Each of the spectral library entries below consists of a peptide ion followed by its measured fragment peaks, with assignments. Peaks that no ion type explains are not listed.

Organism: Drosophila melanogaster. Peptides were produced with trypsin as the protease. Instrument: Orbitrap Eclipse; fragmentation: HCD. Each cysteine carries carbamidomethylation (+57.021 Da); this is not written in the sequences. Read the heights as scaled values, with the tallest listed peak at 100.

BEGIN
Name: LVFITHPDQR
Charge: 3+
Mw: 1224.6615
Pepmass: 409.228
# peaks
"112.087","5" imm R-NH3
"120.081","92" imm F
"158.092","6" y1-NH3
"175.119","34" y1
"185.165","64" a2
"213.160","11" b2
"286.153","7" y2-NH3
"303.178","100" y2
"326.662","15" y5 2+
"350.146","4" HPD internal
"377.186","9" y6 2+
"418.204","4" y3
"433.728","4" y7 2+
"451.195","4" THPD internal
"498.231","7" y4-NH3
"507.263","7" y8 2+
"515.257","69" y4
"652.316","21" y5
"753.363","47" y6
"866.449","7" y7
END
ID confidence: firm